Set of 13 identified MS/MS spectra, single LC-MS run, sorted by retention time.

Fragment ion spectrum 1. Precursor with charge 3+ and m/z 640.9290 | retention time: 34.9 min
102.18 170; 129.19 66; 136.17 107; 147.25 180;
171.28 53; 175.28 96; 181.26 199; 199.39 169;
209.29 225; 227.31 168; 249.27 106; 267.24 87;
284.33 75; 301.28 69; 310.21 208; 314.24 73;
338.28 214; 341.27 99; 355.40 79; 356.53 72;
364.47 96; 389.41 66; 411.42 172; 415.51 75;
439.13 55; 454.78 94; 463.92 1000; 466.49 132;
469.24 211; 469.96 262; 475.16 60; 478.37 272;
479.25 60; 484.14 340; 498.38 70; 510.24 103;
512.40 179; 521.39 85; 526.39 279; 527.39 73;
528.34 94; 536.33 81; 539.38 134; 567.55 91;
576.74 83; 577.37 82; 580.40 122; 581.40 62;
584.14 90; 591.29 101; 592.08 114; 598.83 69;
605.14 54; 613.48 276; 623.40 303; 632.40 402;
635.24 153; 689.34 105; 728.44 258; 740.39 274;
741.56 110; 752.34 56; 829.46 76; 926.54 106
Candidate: EHYHC(cam)LDPEC(cam)NYQR (firm, 99%)
Modified residues: carbamidomethylation on C5 and carbamidomethylation on C10; Formula: C80H113N25O27S2
Peak annotations:
m/z 102.18: a(1)
m/z 136.17: Y immonium
m/z 175.28: y(1)
m/z 249.27: b(2)-H2O
m/z 267.24: b(2)
m/z 284.33: b(4)^2
m/z 364.47: b(5)^2
m/z 466.49: y(3)
m/z 469.24: b(7)-H2O^2
m/z 478.37: b(7)^2
m/z 484.14: y(7)^2
m/z 580.40: y(4)
m/z 581.40: y(4) 13C
m/z 591.29: b(9)^2
m/z 635.24: precursor-H2O^3
m/z 728.44: b(11)^2
m/z 740.39: y(5)
m/z 741.56: y(5) 13C

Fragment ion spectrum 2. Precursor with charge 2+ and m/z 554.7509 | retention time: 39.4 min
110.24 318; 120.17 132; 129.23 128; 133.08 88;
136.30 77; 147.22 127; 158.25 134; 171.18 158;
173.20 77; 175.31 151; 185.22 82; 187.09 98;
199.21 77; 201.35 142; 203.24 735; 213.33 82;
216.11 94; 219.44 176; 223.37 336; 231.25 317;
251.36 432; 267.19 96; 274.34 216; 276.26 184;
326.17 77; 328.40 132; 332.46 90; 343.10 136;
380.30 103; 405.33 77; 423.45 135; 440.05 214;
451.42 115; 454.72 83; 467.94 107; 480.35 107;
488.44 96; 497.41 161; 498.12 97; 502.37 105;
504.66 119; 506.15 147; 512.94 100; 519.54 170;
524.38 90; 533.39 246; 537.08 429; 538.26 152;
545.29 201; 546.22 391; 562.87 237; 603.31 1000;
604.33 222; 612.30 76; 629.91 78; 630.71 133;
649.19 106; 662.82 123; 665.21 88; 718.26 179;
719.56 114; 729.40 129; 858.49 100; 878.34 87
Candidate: MVC(cam)DPYPAR (firm, 99%)
Modified residues: carbamidomethylation on C3; Formula: C47H73N13O14S2
Peak annotations:
m/z 136.30: Y immonium
m/z 203.24: a(2)
m/z 231.25: b(2)
m/z 326.17: y(3)-NH3
m/z 343.10: y(3)
m/z 506.15: b(4) or y(4)
m/z 603.31: y(5)
m/z 604.33: y(5) 13C
m/z 718.26: y(6)
m/z 878.34: y(7)

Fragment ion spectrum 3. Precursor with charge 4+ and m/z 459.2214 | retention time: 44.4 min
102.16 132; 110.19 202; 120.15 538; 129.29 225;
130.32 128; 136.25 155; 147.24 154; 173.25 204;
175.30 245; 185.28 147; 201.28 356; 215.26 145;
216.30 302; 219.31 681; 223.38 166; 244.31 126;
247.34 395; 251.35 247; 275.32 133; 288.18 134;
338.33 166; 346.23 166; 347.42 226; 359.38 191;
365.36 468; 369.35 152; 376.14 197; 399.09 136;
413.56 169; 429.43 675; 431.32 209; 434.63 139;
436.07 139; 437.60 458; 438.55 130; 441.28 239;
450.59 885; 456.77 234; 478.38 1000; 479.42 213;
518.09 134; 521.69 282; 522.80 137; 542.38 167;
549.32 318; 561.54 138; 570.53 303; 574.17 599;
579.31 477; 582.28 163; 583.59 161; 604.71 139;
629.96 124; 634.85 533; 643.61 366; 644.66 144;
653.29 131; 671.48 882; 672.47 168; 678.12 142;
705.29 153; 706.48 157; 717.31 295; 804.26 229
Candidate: HLNLAENSSYMHVYR (firm, 99%)
Modified residues: none; Formula: C80H120N24O24S; Species: Mus musculus
Peak annotations:
m/z 110.19: H immonium
m/z 136.25: Y immonium
m/z 175.30: y(1)
m/z 219.31: y(3)^2
m/z 223.38: a(2)
m/z 251.35: b(2)
m/z 275.32: b(5)^2
m/z 338.33: y(2)
m/z 347.42: b(3)-H2O
m/z 365.36: b(3)
m/z 429.43: y(10)^3
m/z 437.60: y(3)
m/z 438.55: y(3) 13C
m/z 478.38: b(4) or y(7)^2
m/z 549.32: b(5)
m/z 574.17: y(4)
m/z 643.61: y(10)^2

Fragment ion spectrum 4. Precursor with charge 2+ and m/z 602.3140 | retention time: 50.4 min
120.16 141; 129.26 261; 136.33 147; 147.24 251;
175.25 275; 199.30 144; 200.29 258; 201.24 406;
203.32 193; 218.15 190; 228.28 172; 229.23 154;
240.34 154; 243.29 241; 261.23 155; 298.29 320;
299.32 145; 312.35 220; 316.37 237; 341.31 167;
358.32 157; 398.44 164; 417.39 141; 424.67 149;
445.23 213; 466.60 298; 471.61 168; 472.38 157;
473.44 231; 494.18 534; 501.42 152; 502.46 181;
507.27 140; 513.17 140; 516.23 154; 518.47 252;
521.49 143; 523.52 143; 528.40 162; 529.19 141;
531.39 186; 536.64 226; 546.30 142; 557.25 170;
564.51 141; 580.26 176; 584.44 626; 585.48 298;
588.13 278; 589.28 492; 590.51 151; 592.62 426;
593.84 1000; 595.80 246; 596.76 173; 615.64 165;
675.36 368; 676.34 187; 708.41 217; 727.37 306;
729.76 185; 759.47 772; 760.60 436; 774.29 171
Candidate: DSLEGLATAAQK (good, 95%)
Modified residues: none; Formula: C50H86N14O20; Species: Mus musculus
Peak annotations:
m/z 129.26: y(1)-H2O
m/z 147.24: y(1)
m/z 175.25: a(2)
m/z 203.32: b(2)
m/z 298.29: b(3)-H2O
m/z 316.37: b(3)
m/z 417.39: y(4)
m/z 445.23: b(4)
m/z 501.42: y(5)-NH3 or y(10)^2
m/z 502.46: b(5)
m/z 518.47: y(5)
m/z 589.28: y(6)
m/z 759.47: y(8)
m/z 760.60: y(8) 13C

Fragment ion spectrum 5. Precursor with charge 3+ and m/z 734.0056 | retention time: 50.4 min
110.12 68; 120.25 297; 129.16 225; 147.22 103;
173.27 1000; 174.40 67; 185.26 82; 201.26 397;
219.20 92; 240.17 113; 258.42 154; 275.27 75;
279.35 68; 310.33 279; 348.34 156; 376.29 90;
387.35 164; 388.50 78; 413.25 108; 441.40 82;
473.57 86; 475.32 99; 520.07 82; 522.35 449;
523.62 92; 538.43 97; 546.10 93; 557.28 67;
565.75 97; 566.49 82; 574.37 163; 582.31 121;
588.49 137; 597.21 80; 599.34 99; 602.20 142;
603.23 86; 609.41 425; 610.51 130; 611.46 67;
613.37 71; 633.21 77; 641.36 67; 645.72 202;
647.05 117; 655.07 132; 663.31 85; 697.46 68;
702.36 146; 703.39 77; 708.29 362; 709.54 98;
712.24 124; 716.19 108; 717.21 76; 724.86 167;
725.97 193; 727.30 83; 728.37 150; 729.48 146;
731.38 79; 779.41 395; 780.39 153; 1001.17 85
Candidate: TVFVGHTGDC(cam)M(ox)SLAVSPDYK (firm, 99%)
Modified residues: carbamidomethylation on C10 and oxidation on M11; Formula: C95H146N24O32S2; Species: Mus musculus
Peak annotations:
m/z 110.12: H immonium
m/z 120.25: F immonium
m/z 147.22: y(1)
m/z 173.27: a(2)
m/z 201.26: b(2)
m/z 310.33: y(2)
m/z 348.34: b(3)
m/z 522.35: y(4)
m/z 609.41: y(5)
m/z 610.51: y(5) 13C
m/z 641.36: b(6)
m/z 655.07: b(12)^2
m/z 708.29: y(6)
m/z 728.37: precursor-H2O^3
m/z 779.41: y(7)

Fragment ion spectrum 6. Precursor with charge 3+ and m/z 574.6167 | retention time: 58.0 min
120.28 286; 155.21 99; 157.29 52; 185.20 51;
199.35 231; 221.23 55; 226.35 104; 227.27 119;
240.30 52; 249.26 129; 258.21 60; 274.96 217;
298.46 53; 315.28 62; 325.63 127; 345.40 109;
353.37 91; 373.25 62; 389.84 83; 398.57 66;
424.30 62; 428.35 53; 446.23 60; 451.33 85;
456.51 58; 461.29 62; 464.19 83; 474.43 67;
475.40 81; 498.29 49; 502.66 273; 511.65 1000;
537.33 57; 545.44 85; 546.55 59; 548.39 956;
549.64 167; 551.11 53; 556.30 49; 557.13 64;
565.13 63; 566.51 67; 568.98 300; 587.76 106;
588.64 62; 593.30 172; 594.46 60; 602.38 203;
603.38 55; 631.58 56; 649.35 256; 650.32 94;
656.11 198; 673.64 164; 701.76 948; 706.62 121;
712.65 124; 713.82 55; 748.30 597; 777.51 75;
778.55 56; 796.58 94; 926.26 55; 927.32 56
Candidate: ILAVTISEMDTGNDDK (good, 85%)
Modified residues: none; Formula: C71H120N18O29S
Peak annotations:
m/z 199.35: a(2) or b(4)^2
m/z 227.27: b(2)
m/z 274.96: y(5)^2
m/z 298.46: b(3)
m/z 498.29: b(5)
m/z 537.33: b(10)^2
m/z 548.39: y(5)
m/z 556.30: y(10)^2
m/z 568.98: precursor-H2O^3
m/z 587.76: b(11)^2
m/z 649.35: y(6)
m/z 650.32: y(6) 13C
m/z 673.64: b(13)^2
m/z 748.30: y(14)^2

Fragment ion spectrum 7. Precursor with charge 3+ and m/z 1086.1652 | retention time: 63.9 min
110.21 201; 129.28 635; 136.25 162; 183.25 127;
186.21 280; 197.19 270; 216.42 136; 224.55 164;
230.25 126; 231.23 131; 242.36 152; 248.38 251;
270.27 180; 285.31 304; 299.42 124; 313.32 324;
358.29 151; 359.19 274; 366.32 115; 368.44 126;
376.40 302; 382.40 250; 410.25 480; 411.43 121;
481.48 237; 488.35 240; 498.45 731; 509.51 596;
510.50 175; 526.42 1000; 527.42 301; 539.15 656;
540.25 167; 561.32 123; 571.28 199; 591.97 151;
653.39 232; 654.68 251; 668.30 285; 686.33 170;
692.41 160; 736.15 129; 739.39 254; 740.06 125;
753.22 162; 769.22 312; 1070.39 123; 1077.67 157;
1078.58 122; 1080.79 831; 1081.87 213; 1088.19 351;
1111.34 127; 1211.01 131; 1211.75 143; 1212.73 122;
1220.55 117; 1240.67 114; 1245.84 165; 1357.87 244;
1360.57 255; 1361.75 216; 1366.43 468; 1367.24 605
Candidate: KIANVPNTEEDEHFC(cam)DFVDNLTEYQTK (firm, 99%)
Modified residues: carbamidomethylation on C15; Formula: C141H210N36O51S; Species: Mus musculus
Peak annotations:
m/z 110.21: H immonium
m/z 129.28: y(1)-H2O
m/z 136.25: Y immonium
m/z 230.25: y(2)-H2O
m/z 231.23: y(2)-NH3
m/z 242.36: b(2)
m/z 248.38: y(2)
m/z 270.27: y(4)^2
m/z 285.31: a(3)
m/z 313.32: b(3)
m/z 358.29: y(3)-H2O
m/z 359.19: y(3)-NH3
m/z 376.40: y(3)
m/z 410.25: b(4)-NH3
m/z 411.43: b(4)-NH3 13C
m/z 526.42: b(5)
m/z 527.42: b(5) 13C
m/z 539.15: y(4)
m/z 540.25: y(4) 13C
m/z 668.30: y(5)
m/z 739.39: b(13)^2
m/z 769.22: y(6)
m/z 1211.75: b(11)
m/z 1212.73: b(11) 13C
m/z 1357.87: y(11)
m/z 1366.43: y(22)^2

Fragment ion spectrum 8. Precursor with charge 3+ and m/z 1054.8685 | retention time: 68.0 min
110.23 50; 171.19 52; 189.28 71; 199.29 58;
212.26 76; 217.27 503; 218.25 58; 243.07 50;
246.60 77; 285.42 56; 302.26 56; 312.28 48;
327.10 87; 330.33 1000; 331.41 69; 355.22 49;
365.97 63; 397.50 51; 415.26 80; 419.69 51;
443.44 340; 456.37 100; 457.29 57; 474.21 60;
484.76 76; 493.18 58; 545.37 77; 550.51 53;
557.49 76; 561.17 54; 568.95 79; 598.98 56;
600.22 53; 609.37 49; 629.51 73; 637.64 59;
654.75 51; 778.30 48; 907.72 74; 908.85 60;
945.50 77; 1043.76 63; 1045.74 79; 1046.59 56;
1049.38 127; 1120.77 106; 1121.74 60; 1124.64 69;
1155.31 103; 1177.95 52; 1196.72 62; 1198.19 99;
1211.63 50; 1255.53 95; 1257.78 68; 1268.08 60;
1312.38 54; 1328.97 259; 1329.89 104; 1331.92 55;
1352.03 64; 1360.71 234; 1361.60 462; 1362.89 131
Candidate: SELLPNDM(ox)ASLGTTALQFHPAGPLQTPSPR (good, 90%)
Modified residues: oxidation on M8; Formula: C138H220N38O45S; Species: Mus musculus
Peak annotations:
m/z 110.23: H immonium
m/z 189.28: a(2)
m/z 199.29: b(2)-H2O
m/z 217.27: b(2)
m/z 302.26: a(3)
m/z 312.28: b(3)-H2O
m/z 330.33: b(3)
m/z 443.44: b(4)
m/z 456.37: y(4)
m/z 557.49: y(5)
m/z 629.51: y(12)^2
m/z 1120.77: y(11)
m/z 1121.74: y(11) 13C
m/z 1255.53: y(24)^2
m/z 1257.78: y(12)
m/z 1312.38: y(25)^2
m/z 1360.71: y(26)^2

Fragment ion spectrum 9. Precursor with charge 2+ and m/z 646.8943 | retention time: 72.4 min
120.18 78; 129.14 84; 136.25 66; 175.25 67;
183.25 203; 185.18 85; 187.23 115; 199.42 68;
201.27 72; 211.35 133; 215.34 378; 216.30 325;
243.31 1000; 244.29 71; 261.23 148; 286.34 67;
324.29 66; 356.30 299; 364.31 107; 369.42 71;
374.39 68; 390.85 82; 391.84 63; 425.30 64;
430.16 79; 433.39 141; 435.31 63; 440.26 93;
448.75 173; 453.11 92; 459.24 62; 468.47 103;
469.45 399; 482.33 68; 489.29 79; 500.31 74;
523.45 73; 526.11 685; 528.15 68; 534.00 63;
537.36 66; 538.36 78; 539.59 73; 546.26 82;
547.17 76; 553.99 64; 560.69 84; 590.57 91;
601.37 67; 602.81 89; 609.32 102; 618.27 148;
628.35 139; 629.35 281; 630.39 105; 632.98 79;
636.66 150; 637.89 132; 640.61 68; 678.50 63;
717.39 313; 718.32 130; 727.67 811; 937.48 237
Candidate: LELPLPAEAVLK (firm, 99%)
Modified residues: none; Formula: C61H105N13O17; Species: Mus musculus
Peak annotations:
m/z 129.14: y(1)-H2O
m/z 215.34: a(2)
m/z 243.31: b(2)
m/z 356.30: b(3)
m/z 364.31: y(7)^2
m/z 425.30: a(4)
m/z 435.31: b(4)-H2O
m/z 453.11: b(4)
m/z 469.45: y(9)^2
m/z 526.11: y(10)^2
m/z 538.36: a(5)
m/z 590.57: y(11)^2
m/z 727.67: y(7)
m/z 937.48: y(9)

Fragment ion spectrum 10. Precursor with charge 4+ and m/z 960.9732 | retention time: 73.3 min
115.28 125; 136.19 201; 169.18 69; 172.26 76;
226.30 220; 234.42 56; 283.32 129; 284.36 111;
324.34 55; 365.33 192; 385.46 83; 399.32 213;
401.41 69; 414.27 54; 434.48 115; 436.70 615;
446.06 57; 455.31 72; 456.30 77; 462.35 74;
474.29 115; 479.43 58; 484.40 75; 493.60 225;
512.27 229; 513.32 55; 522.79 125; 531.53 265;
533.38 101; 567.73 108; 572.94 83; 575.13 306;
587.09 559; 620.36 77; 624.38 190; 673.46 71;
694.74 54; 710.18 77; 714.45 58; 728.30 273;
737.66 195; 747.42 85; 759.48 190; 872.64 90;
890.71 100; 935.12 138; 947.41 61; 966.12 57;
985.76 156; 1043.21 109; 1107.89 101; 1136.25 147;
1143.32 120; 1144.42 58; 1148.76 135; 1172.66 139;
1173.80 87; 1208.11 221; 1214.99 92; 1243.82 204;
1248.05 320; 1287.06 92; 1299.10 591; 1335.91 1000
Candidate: VQHAPPEMGPQPSAEASWQFFMSDKPLNLSVSLSK (firm, 99%)
Modified residues: none; Formula: C172H262N44O52S2; Species: Mus musculus
Peak annotations:
m/z 234.42: y(2)
m/z 365.33: b(3)
m/z 434.48: y(4)
m/z 446.06: b(8)^2
m/z 474.29: b(9)^2
m/z 522.79: b(10)^2
m/z 533.38: y(5) or b(5)
m/z 587.09: b(11)^2
m/z 620.36: y(6)
m/z 694.74: y(13)^2
m/z 710.18: y(18)^3
m/z 714.45: b(14)^2
m/z 759.48: b(7)
m/z 872.64: b(8)-H2O
m/z 890.71: b(8) or y(24)^3
m/z 947.41: b(9)
m/z 1107.89: y(19)^2
m/z 1136.25: y(31)^3
m/z 1143.32: y(20)^2
m/z 1172.66: b(11)
m/z 1173.80: b(11) 13C
m/z 1208.11: y(21)^2
m/z 1248.05: y(34)^3
m/z 1287.06: y(23)^2

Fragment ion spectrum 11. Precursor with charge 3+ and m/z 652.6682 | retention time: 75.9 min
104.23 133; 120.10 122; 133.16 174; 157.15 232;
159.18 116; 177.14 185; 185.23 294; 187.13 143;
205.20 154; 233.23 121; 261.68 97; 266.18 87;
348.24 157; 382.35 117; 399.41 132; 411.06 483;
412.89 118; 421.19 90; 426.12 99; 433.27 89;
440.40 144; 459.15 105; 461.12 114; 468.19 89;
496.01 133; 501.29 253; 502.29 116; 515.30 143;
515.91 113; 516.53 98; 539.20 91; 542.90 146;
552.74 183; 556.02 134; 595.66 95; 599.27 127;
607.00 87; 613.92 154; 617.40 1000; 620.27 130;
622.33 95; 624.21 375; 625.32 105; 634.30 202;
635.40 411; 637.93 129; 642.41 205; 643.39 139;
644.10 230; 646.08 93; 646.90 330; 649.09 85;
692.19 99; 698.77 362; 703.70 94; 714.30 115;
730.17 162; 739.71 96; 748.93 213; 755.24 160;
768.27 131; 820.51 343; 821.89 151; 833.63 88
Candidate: MTDLVAVWDVALSDGVHK (good, 90%)
Modified residues: none; Formula: C87H138N22O27S
Peak annotations:
m/z 104.23: M immonium
m/z 159.18: W immonium
m/z 205.20: a(2)
m/z 233.23: b(2)
m/z 348.24: b(3)
m/z 440.40: y(4)
m/z 613.92: y(11)^2
m/z 642.41: y(6)
m/z 646.90: precursor-H2O^3
m/z 698.77: y(13)^2

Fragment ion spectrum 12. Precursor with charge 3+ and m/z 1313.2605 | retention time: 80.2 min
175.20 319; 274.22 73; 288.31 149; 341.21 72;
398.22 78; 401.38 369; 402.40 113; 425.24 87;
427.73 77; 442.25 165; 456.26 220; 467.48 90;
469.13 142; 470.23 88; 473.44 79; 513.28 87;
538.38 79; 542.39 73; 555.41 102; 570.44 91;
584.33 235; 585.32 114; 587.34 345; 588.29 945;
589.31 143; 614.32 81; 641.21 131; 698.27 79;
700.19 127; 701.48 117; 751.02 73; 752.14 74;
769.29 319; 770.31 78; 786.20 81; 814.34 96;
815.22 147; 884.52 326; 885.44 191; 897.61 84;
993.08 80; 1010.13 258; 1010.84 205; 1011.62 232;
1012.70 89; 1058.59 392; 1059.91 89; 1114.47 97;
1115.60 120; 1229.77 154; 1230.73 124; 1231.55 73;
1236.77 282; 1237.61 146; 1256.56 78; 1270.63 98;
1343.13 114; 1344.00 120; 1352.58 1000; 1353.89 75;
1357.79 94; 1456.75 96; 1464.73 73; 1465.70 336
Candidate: DPDQQGGAQIPEPC(cam)GTGDPGSAEASGTQDTEPSLWLLR (good, 90%)
Modified residues: carbamidomethylation on C14; Formula: C164H253N47O64S; Species: Mus musculus
Peak annotations:
m/z 175.20: y(1)
m/z 288.31: y(2)
m/z 401.38: y(3)
m/z 402.40: y(3) 13C
m/z 456.26: b(4)
m/z 570.44: y(4)-NH3
m/z 584.33: b(5)
m/z 585.32: b(5) 13C
m/z 587.34: y(4)
m/z 641.21: b(6)
m/z 698.27: b(7)
m/z 769.29: b(8)
m/z 770.31: b(8) 13C
m/z 884.52: y(7)
m/z 885.44: y(7) 13C
m/z 897.61: b(9)
m/z 1114.47: y(9)
m/z 1115.60: y(21)^2
m/z 1229.77: y(10)
m/z 1230.73: y(10) 13C
m/z 1236.77: b(12)
m/z 1237.61: b(12) 13C
m/z 1357.79: y(11)
m/z 1464.73: y(28)^2
m/z 1465.70: a(14)

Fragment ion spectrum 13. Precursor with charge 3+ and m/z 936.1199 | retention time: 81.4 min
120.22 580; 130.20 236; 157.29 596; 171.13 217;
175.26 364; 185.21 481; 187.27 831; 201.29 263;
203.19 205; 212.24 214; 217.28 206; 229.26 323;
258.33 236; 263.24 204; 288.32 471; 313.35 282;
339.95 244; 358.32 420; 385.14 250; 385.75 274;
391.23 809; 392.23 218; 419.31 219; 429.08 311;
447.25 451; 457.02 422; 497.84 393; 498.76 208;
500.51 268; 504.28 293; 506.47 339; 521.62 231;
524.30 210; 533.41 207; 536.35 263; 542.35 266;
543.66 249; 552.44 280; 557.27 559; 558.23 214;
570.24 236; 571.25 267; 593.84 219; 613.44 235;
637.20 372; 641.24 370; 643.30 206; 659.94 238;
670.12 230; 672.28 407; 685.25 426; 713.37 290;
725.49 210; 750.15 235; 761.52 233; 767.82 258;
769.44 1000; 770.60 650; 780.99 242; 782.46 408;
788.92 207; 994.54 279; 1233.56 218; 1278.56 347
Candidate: DLEVLAEIASSPAGQTDDPGAPDGPDLR (good, 90%)
Modified residues: none; Formula: C118H188N32O47; Species: Mus musculus
Peak annotations:
m/z 157.29: y(1)-H2O
m/z 175.26: y(1)
m/z 201.29: a(2)
m/z 229.26: b(2)
m/z 288.32: y(2)
m/z 358.32: b(3)
m/z 497.84: y(10)^2
m/z 500.51: y(4)
m/z 542.35: a(5)
m/z 552.44: b(5)-H2O
m/z 557.27: y(5)
m/z 558.23: y(5) 13C
m/z 570.24: b(5)
m/z 641.24: b(6)
m/z 672.28: y(6)
m/z 769.44: y(7)
m/z 770.60: y(7) 13C
m/z 994.54: y(10)

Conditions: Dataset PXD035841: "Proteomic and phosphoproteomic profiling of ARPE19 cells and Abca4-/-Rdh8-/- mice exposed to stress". Species listed for the study: Homo sapiens and Mus musculus. The study examines proteomic and phosphoproteomic changes caused by stress and modulated by phosphodiesterase inhibitors, using SILAC-labelled ARPE19 cells and retinas of light-sensitive Abca4/Rdh8 double-knockout mice. Mouse retinas were compared after bright-light stress versus unstressed controls, and after inhibitor versus vehicle treatment. The runs here are label-free retina proteome runs from one apparent group. The sample: genotype: Abca4-/-Rdh8-/- double knockout; material: retina. The protease used was trypsin. Recorded with HCD fragmentation (instrument: Orbitrap Fusion Lumos). Fragments were measured at unit resolution, so match them within 0.5 m/z.